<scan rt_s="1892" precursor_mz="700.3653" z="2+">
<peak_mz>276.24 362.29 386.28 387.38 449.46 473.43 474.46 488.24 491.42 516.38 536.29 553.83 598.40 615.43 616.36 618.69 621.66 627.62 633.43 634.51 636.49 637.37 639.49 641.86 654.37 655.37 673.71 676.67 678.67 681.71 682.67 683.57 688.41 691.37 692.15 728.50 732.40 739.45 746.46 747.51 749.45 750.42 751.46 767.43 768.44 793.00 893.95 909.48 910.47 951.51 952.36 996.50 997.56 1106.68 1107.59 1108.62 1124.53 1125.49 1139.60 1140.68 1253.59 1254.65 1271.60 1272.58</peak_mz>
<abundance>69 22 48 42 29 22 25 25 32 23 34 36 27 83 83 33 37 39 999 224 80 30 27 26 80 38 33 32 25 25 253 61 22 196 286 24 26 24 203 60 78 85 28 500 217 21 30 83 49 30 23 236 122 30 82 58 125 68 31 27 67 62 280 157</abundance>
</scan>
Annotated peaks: 633.43 is y6+; 767.43 is b6+; 692.15 is parent-NH3++; 1271.60 is y11+; 996.50 is y9+; 634.51 is y6+ isotope; 768.44 is b6+ isotope; 746.46 is y7+; 691.37 is parent-H2O++; 1272.58 is y11+ isotope; 1124.53 is y10+; 997.56 is y9+ isotope; 750.42 is b6-NH3+; 909.48 is y8+; 616.36 is y6-NH3+; 1107.59 is y10-NH3+; 654.37 is b5+; 749.45 is b6-H2O+; 276.24 is b2+; 1125.49 is y10+ isotope; 747.51 is y7+ isotope; 1108.62 is y10-NH3+ isotope; 910.47 is y8+ isotope; 386.28 is b3-H2O+; 655.37 is b5+ isotope; 536.29 is y5+; 491.42 is b4+; 1139.60 is b10+; 951.51 is b8+; 751.46 is b6-NH3+ isotope; 1140.68 is b10+ isotope; 739.45 is a6+; 728.50 is y7-H2O+; 952.36 is b8+ isotope; 362.29 is y3+
Peptide matches:
  KFQSYIPSSTNK | 99%
Intensity explained: 79%
Bond coverage: 10 of 11
Protein: Uncharacterized protein (A0A8W8KRI6)
Residues: 18-29
Organism: Magallana gigas
Measured neutral mass: 1398.716 Da
Residues the ladder does not order: N11-K12

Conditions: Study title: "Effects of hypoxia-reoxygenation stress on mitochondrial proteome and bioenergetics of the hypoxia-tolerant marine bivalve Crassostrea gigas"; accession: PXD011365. The sample was prepared from Magallana gigas. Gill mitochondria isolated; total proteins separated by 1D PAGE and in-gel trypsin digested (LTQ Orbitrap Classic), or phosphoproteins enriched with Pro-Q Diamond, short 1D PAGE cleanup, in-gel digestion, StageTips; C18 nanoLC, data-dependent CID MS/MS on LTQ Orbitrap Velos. Experimental condition: material: gill mitochondria. Peptides were generated by digestion with trypsin. Fragmentation method: CID. Fragments were measured at unit resolution, so match them within 0.5 m/z.